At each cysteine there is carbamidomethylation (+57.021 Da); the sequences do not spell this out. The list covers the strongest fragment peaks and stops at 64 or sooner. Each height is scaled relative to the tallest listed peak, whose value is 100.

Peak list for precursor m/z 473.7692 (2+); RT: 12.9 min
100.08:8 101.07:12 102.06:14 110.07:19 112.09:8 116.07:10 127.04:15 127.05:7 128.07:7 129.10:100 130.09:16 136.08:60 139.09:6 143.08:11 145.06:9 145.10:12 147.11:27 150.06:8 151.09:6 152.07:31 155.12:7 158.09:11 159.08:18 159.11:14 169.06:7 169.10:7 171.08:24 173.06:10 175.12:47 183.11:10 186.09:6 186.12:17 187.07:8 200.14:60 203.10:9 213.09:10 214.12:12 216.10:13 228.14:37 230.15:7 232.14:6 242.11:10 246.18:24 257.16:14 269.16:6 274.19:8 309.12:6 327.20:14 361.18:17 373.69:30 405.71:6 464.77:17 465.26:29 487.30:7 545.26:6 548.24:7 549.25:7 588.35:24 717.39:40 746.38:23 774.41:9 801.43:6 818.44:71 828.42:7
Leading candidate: KTETNVVR
Certainty: 99%
Error: -0.5 ppm
Share of listed intensity explained: 27%
Protein's organism: Brugia malayi
Neutral mass: 945.524 Da
Residues the ladder does not order: N5-V6
Assigned peaks: y7 (818.44), y1 (175.12), y6 (717.39), parent-NH3^2 (465.26), y5 (588.35), parent-H2O^2 (464.77), immonium E (102.06), y2-NH3 (257.16), y1-NH3 (158.09), immonium R-NH3 (112.09), y2 (274.19), b2 (230.15), y4 (487.30)

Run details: Material from Brugia malayi was analysed. Experimental condition: material: whole worms; time: adult male; treatment: PNGase F deglycosylation in 18O water; extract: total tryptic peptides (no enrichment). Cleaved with trypsin. Instrument for these spectra: Q Exactive.